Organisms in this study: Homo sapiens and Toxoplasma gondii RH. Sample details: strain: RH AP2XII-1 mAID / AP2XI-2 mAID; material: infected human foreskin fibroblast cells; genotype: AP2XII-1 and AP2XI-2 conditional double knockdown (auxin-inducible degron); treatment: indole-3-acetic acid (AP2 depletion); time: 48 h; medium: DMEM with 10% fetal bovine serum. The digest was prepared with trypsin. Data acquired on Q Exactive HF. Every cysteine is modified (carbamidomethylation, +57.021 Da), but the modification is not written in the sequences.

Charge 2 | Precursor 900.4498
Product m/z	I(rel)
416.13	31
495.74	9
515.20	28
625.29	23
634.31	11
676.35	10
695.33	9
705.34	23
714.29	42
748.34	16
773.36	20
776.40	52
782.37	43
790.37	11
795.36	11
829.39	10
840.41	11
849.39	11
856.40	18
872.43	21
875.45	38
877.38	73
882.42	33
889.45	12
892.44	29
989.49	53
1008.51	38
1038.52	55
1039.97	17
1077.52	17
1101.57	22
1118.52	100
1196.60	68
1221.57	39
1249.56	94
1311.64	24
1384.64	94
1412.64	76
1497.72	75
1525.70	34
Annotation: 495.74 = b9(2+), 625.29 = b11(2+), 748.34 = b7, 849.39 = a8, 877.38 = b8, 1118.52 = b10, 1221.57 = a11, 1249.56 = b11, 1384.64 = a12, 1412.64 = b12, 1497.72 = a13, 1525.70 = b13
Best hit: RSDFGGQELQMYLQK
Certainty: 90%
Close rivals: none in contention
Chemical formula: C78H122N22O25S
Intensity explained: 46%
Bond coverage: 7 of 14
Protein's organism: Toxoplasma gondii
Neutral mass: 1798.885 Da